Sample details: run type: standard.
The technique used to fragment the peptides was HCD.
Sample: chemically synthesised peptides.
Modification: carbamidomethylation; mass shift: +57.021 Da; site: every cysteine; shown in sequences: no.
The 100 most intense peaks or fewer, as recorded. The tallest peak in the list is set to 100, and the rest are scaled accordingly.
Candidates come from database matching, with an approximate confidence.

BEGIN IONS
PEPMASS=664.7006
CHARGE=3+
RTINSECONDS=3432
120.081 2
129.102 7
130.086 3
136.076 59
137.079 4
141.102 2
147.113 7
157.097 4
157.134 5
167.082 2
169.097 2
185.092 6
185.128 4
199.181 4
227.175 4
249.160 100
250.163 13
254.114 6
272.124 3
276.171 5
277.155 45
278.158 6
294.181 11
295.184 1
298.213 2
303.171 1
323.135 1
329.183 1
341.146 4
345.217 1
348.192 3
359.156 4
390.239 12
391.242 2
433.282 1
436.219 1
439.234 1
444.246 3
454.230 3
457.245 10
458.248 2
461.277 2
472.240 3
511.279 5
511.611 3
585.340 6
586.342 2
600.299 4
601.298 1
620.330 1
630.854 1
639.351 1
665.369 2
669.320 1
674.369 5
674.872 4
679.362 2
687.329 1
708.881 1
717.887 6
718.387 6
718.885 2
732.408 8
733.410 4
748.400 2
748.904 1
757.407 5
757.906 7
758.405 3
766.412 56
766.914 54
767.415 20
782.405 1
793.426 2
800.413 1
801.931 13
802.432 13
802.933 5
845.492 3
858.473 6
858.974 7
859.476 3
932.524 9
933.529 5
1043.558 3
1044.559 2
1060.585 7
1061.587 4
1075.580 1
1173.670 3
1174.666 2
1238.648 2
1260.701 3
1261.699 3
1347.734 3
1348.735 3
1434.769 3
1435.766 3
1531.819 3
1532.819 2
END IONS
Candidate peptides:
1) YILAPSSSLQSIFKYFK	very high
Elemental formula: C97H146N20O25 | Calculated mass: 1991.0768 Da | Precursor mass error: +1.6 ppm | Matched intensity: 89% | Neutral mass: 1991.080 Da
Peak labels: 120.081 imm. F, 129.102 y_1-H2O, 130.086 y_1-NH3, 136.076 imm. Y, 137.079 imm. Y+i, 141.102 int AP-CO, 147.113 y_1, 157.097 int PS-CO, 157.134 int LA-CO, 167.082 int PS-H2O, 169.097 int AP, 185.092 int PS, 185.128 int LA, 199.181 int IL-CO, 227.175 int IL, 249.160 a_2, 250.163 a_2+i, 254.114 int PSS-H2O, 272.124 int PSS, 276.171 y_2-H2O, 277.155 b_2, 278.158 b_2+i, 294.181 y_2, 295.184 y_2+i, 298.213 int ILA, 329.183 int SLQ, 348.192 int SIF, 359.156 int PSSS, 390.239 b_3, 391.242 b_3+i, 433.282 a_4, 439.234 y_3-H2O, 457.245 y_3, 458.248 y_3+i, 461.277 b_4, 472.240 int PSSSL, 585.340 y_4, 586.342 y_4+i, 600.299 int PSSSLQ, 601.298 int PSSSLQ+i, 630.854 y_10²⁺, 674.369 y_11²⁺, 674.872 y_11²⁺+i, 708.881 y_12-H2O²⁺, 717.887 y_12²⁺, 718.387 y_12²⁺+i, 718.885 y_12²⁺+2i, 732.408 y_5, 733.410 y_5+i, 757.407 y_13-H2O²⁺, 757.906 y_13-NH3²⁺, 758.405 y_13-NH3²⁺+i, 766.412 y_13²⁺, 766.914 y_13²⁺+i, 767.415 y_13²⁺+2i, 801.931 y_14²⁺, 802.432 y_14²⁺+i, 802.933 y_14²⁺+2i, 845.492 y_6, 858.473 y_15²⁺, 858.974 y_15²⁺+i, 859.476 y_15²⁺+2i, 1173.670 y_9, 1174.666 y_9+i, 1347.734 y_11, 1348.735 y_11+i, 1434.769 y_12, 1435.766 y_12+i, 1531.819 y_13, 1532.819 y_13+i